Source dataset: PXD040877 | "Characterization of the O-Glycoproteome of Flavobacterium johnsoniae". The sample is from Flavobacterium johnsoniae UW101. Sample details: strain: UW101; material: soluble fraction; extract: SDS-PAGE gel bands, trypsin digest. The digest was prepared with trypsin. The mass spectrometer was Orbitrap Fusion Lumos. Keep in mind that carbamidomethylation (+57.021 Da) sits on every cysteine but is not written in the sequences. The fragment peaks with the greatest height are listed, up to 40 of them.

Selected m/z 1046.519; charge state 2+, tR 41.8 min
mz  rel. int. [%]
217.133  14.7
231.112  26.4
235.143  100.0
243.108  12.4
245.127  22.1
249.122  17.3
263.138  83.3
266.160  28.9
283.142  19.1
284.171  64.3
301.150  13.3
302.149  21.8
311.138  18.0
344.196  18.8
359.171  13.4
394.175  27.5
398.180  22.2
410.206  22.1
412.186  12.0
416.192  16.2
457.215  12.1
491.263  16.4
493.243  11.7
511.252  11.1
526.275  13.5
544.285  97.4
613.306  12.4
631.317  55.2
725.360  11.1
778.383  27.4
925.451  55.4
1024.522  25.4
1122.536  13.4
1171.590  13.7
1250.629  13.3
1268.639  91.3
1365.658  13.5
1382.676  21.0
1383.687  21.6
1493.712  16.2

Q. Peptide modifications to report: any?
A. Negative.

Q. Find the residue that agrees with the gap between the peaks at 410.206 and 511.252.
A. The gap amounts to 101.046; the matching residue is threonine (T) at residue mass 101.048.

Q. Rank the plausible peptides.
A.
- VYFTAQNPFVFFSPYHK: strong

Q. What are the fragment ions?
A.
mz,ion
235.14,a_2+
544.29,y_4+
1268.64,y_10+
263.14,b_2+
284.17,y_2+
925.45,y_7+
631.32,y_5+
266.16,y_2-H2O+
394.18,YFT-H2O internal
778.38,y_6+
231.11,FT-H2O internal
1024.52,y_8+
398.18,PYH internal
410.21,b_3+
245.13,b_2-H2O+
1383.69,y_11+ iso1
1382.68,y_11+
283.14,YF-CO internal
344.20,PFV internal
311.14,YF internal
249.12,FT internal
491.26,PFVF internal
1493.71,y_12-NH3+
1171.59,y_9+
526.28,y_4-H2O+
1365.66,y_11-NH3+
359.17,NPF internal
301.15,TAQ internal
1250.63,y_10-H2O+
613.31,y_5-H2O+
243.11,QN internal
412.19,YFT internal
493.24,b_4-H2O+
725.36,PFVFFS internal
511.25,b_4+

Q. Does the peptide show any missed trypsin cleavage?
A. No missed cleavages.

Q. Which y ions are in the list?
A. y2, y4, y5, y6, y7, y8, y9, y10 and y11.

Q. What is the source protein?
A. SusC-like TonB-dependent receptor (Fjoh_3882, A5FD25), residues 968 to 984.